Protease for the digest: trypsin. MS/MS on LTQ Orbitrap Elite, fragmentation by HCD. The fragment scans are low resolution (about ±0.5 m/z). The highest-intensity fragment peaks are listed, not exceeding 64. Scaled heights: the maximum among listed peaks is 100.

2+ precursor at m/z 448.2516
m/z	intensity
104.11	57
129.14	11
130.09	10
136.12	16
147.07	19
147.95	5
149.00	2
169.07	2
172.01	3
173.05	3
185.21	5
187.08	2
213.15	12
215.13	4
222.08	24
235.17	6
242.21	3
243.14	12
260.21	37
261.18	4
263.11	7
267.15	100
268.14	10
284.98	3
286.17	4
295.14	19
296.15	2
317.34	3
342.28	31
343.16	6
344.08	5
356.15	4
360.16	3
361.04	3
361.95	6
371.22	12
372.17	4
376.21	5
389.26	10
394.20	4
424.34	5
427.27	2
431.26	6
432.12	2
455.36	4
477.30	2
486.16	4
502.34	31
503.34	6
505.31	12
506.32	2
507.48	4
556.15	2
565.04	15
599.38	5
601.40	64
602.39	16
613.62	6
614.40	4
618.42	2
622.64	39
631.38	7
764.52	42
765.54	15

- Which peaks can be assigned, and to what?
  147.07	y1 +K
260.21	y2 +I
389.26	y3 +E
502.34	y4 +L
601.40	y5 +V
764.52	y6 +Y
295.14	b2 +MY
394.20	b3 +V
129.14	y1-H2O
242.21	y2-H2O
243.14	y2-NH3
371.22	y3-H2O
376.21	b3-H2O
267.15	a2
136.12	imm. Y
503.34	y4+i
602.39	y5+i
765.54	y6+i

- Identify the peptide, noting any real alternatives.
  MYVLEIK
Chance of being right: 0.99
Also possible: none in contention

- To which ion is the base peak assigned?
  m/z 267.15 corresponds to a2, i.e. the first 2 residues (MY), charge 1+, minus CO.